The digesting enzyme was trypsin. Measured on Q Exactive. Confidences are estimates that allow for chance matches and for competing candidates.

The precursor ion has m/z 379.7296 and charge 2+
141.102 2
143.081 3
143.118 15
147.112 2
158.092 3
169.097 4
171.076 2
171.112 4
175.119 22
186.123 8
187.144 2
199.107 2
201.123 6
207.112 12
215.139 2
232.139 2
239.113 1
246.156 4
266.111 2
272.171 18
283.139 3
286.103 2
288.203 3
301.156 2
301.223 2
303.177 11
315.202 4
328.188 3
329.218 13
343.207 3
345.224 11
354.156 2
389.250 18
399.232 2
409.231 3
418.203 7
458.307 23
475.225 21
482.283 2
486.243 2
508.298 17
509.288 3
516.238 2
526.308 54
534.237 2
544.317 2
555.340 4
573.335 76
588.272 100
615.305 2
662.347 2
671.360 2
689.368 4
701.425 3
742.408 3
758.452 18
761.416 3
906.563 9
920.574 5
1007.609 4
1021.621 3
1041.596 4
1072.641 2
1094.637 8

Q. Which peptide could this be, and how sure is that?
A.
1. GKDLVAR, 99%

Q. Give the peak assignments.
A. 158.092 y1-NH3 | 169.097 b2-NH3 | 175.119 y1 | 186.123 b2 | 199.107 b4-NH3^2 | 246.156 y2 | 283.139 b3-H2O | 328.188 int. DLV | 345.224 y3 | 458.307 y4 | 573.335 y5 | 701.425 y6 | 758.452 prec

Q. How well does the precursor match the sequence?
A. Expected m/z 379.7296; deviation 0.0 ppm.

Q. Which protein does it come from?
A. Agrin (AGRN, O00468), residues 76 to 82.

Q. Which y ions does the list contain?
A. y1, y2, y3, y4, y5 and y6.